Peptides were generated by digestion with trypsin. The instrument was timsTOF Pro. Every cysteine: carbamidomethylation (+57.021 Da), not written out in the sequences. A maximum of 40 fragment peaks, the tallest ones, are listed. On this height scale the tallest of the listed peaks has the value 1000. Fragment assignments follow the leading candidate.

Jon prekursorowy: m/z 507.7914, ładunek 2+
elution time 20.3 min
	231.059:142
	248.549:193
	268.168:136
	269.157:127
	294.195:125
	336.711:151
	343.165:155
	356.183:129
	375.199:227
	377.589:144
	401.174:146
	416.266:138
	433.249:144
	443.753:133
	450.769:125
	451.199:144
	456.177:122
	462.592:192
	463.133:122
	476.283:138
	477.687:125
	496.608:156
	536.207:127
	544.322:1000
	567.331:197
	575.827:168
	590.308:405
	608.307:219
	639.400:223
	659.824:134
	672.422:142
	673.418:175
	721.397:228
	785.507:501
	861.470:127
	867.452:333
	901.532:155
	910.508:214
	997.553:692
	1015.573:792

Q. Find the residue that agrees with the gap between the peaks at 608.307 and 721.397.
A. Gap: 113.090 | Match: leucine or isoleucine (L/I) | Residue mass: 113.084

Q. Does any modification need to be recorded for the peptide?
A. The answer is no.

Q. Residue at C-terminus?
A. Lysine, i.e. K.

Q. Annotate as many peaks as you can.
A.
544.322: y4
785.507: y6
590.308: b5-18
721.397: b6
608.307: b5
343.165: b3
336.711: y5^2+
672.422: y5
450.769: y7^2+

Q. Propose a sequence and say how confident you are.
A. NDLKHIFK [almost certain, 99%]

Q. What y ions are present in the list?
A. y4, y5, y6 and y7.

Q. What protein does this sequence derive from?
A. TetR family transcriptional regulator (CCNA_00769, A0A0H3C4K4), residues 142 to 149.